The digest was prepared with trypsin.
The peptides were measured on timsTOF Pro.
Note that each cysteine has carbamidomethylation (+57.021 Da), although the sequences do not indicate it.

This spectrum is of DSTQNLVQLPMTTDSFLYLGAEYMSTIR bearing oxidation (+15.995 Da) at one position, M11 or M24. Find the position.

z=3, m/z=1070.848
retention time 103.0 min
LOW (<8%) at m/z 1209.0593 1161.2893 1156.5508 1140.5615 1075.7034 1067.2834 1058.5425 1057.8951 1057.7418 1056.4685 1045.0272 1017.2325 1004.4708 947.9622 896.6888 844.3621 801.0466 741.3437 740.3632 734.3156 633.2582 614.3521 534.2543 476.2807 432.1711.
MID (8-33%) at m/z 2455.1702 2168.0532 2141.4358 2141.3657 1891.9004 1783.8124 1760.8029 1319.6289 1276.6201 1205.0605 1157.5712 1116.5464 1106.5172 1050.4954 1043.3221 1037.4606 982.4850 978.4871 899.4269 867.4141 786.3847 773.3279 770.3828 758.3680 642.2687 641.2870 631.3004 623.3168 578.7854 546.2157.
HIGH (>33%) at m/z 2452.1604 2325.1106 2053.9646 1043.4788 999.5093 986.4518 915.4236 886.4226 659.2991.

M24, not M11, is consistent with y7 at 915.4236, y8 at 986.4518 and y9 at 1043.4788. Answer: M24 (DSTQNLVQLPMTTDSFLYLGAEYM[Oxidation]STIR).

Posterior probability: 0.99
Fragment matches: 432.1711 b4, 476.2807 y4, 546.2157 b5, 578.7854 y10++, 623.3168 y5, 631.3004 a6, 633.2582 int(PMTTDS), 641.2870 b6-H2O, 642.2687 b6-NH3, 659.2991 b6, 740.3632 b7-H2O, 741.3437 b7-NH3, 758.3680 b7, 786.3847 y6, 886.4226 b8, 915.4236 y7, 982.4850 b9-NH3, 986.4518 y8, 999.5093 b9, 1043.4788 y9, 1106.5172 y19++, 1276.6201 y22++, 1319.6289 y11, 1760.8029 b16-H2O, 1891.9004 b17, 2168.0532 b19, 2325.1106 y20